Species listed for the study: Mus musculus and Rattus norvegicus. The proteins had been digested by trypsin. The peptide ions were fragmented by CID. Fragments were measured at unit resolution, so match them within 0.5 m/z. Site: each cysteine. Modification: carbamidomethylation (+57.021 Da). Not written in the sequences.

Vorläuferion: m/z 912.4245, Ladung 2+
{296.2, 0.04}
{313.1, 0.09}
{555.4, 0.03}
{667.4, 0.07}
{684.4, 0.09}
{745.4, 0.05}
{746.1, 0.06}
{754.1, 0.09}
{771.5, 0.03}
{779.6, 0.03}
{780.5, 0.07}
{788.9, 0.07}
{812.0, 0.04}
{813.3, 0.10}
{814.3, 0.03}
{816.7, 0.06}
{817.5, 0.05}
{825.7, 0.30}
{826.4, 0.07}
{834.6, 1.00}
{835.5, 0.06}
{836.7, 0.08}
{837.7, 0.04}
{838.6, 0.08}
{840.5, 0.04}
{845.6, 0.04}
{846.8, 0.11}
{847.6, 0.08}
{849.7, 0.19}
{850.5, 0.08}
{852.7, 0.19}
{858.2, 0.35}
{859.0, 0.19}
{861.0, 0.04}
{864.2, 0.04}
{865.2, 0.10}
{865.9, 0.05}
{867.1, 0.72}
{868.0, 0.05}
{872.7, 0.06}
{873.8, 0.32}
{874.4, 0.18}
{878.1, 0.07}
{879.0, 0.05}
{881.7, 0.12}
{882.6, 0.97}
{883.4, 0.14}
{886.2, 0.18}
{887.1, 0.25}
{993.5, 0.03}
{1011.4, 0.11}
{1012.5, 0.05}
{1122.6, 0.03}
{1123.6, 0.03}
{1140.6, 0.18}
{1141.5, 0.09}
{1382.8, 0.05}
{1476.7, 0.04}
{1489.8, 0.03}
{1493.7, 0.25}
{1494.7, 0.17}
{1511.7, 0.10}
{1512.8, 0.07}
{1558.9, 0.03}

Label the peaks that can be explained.
882.6 is y7, 1011.4 is y8 +E, 1382.8 is y11 +LEE, 1511.7 is y12 +E, 834.6 is y13 2+ +R, 313.1 is b2 +RR, 555.4 is b4 +EL, 684.4 is b5 +E, 813.3 is b6 +E, 1489.8 is b12, 865.2 is y7-NH3, 993.5 is y8-H2O, 1122.6 is y9-H2O, 1123.6 is y9-NH3, 1493.7 is y12-H2O, 296.2 is b2-NH3, 825.7 is b13 2+ or y13-H2O 2+, 1140.6 is y9 or b9-NH3, 814.3 is b6 isotope, 883.4 is y7 isotope, 1012.5 is y8 isotope, 1494.7 is y12-H2O isotope, 1512.8 is y12 isotope

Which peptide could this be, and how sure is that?
RRELEEETNAFNCR, probability 0.99

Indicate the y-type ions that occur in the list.
y7, y8, y11, y12 and y13.